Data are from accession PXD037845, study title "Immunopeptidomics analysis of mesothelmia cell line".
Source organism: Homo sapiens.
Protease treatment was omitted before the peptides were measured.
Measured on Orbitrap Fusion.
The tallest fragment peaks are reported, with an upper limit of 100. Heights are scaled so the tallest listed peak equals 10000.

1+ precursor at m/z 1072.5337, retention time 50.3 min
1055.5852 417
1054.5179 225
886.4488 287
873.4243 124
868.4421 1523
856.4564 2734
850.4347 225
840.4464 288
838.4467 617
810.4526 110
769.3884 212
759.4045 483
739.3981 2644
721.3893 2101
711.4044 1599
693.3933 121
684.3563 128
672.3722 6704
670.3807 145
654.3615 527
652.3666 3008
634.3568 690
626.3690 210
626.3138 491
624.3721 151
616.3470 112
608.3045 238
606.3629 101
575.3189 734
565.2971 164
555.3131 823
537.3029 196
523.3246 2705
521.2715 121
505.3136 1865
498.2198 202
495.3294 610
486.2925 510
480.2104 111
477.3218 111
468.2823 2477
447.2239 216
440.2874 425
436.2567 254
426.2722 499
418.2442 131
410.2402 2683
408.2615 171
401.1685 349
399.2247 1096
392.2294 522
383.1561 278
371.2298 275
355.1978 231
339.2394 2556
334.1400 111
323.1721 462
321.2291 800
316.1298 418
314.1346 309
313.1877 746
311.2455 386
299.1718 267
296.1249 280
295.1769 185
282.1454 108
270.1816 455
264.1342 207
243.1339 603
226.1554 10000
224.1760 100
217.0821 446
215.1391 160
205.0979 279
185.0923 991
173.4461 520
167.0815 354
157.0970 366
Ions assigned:
205.10: y1
217.08: b2
264.13: internal-PSP-H2O
282.15: internal-PSP
295.18: internal-SPK-H2O
313.19: internal-SPK
314.13: b3
316.13: y2-H2O
334.14: y2
339.24: internal-PKI
371.23: internal-KIE
383.16: b4-H2O
401.17: b4
410.24: internal-PSPK
426.27: internal-SPKI
447.22: y3
468.28: internal-PKIE
480.21: b5-H2O
498.22: b5
523.32: internal-PSPKI
575.32: y4
608.30: b6-H2O
626.31: b6
652.37: internal-PSPKIE
654.36: y5-H2O
672.37: y5
711.40: a7
721.39: b7-H2O
739.40: b7
759.40: y6
838.45: y7-H2O
840.45: a8
850.43: b8-H2O
856.46: y7
868.44: b8
1054.52: precursor-H2O
Assignment: SEPSPKIEW (99%)
PTMs: none
Formula: C49H73N11O16
Error: +2.6 ppm
Intensity explained: 60%
Bonds covered: 7 of 8
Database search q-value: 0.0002
From protein: Neogenin (NEO1, Q92859)
Protein positions: 78-86
Neutral mass: 1071.526 Da
Stretches of unproven order: S1-E2